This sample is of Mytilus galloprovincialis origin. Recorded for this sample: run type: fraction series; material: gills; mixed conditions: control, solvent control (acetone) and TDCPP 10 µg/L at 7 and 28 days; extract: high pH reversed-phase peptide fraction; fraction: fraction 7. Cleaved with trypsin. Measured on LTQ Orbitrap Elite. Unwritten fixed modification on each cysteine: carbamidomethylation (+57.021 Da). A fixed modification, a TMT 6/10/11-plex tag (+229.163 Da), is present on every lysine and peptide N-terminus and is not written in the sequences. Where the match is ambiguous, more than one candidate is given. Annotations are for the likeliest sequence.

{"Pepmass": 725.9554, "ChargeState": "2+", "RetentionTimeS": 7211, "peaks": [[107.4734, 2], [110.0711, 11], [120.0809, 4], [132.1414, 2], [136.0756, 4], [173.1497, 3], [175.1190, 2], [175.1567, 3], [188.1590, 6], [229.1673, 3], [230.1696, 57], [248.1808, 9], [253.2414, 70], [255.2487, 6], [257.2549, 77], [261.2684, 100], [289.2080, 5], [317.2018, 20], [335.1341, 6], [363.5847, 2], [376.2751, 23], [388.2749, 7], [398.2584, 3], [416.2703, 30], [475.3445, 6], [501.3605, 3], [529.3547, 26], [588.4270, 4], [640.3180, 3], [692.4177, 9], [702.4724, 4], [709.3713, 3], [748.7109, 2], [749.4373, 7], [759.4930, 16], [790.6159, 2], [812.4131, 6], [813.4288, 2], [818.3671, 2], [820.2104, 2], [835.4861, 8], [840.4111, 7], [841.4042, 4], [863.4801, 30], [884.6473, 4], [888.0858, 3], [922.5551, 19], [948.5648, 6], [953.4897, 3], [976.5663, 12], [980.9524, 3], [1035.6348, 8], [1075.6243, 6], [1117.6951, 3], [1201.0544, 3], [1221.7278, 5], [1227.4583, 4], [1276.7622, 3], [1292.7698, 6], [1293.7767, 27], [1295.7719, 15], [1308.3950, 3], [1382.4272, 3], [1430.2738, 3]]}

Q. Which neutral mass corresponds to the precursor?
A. Multiplying (m/z − 1.00728) by 2 gives a neutral mass of 1449.896 Da.

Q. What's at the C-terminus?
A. Lysine, K.

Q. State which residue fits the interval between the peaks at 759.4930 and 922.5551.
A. The separation is 163.0621, consistent with tyrosine (Y) at residue mass 163.0633.

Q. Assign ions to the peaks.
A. 136.0756 [imm. Y], 230.1696 [intact tag], 289.2080 [a1], 317.2018 [b1], 335.1341 [YGN internal], 376.2751 [y1], 388.2749 [a2], 398.2584 [b2-H2O], 416.2703 [b2], 475.3445 [y2], 501.3605 [a3], 529.3547 [b3], 588.4270 [y3], 692.4177 [b4], 702.4724 [y4], 749.4373 [b5], 759.4930 [y5], 835.4861 [a6], 863.4801 [b6], 922.5551 [y6], 948.5648 [a7], 976.5663 [b7], 1035.6348 [y7], 1075.6243 [b8]

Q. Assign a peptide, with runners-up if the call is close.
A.
  SVIYGNIVK - 0.99

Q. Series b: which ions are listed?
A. b1, b2, b3, b4, b5, b6, b7 and b8.

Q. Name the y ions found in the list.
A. y1, y2, y3, y4, y5, y6 and y7.

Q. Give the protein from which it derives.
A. Guanine nucleotide-binding protein subunit alpha-12 (MGAL_10B068275, A0A8B6F720), residues 76 to 84.